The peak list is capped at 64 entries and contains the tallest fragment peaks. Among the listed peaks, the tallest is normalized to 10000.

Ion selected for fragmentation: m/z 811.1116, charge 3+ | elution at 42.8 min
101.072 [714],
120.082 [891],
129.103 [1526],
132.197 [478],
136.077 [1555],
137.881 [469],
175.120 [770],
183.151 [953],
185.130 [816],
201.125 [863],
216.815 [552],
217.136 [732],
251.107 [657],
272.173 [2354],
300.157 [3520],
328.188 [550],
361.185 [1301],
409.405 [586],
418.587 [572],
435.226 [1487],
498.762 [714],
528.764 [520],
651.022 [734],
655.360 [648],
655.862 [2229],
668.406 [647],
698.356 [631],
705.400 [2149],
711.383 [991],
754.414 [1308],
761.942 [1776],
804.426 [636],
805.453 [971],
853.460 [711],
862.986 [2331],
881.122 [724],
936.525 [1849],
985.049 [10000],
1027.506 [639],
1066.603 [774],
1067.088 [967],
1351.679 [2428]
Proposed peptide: IADYPFTTLVPNLGVVRVDEGR
Confidence: 90%
Elemental formula: C110H175N29O33
Error: +9.1 ppm
Intensity explained: 52%
From protein: GTPase Obg (obg, A0A1M6FI30)
Residues: 196-217
Observed mass: 2430.313 Da
Order not fixed by the main ion series: I1-A2, P11-D19, E20-G21
Fragment assignments: 175.120: y1+ +R, 361.185: y3+ +EG, 655.862: y12++, 705.400: y13++ +V, 761.942: y14++ +L, 862.986: y16++ +TT, 936.525: y17++ +F, 985.049: y18++ +P, 185.130: b2+ +IA, 300.157: b3+ +D, 120.082: Imm-F, 136.077: Imm-Y

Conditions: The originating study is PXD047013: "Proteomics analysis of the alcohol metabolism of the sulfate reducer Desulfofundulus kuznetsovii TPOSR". Sample organism: Desulfofundulus sp. TPOSR. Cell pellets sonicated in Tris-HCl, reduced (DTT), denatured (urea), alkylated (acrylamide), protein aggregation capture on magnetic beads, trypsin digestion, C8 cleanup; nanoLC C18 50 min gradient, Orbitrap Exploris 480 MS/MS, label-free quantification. Sample conditions: strain: TPOSR (DSM 110707); genome: GCF_011393055.1; material: cells; treatment: lactate (20 mM) as electron donor; time: mid-exponential phase. Digest: trypsin. MS instrument: Orbitrap Exploris 480 | fragmentation: HCD.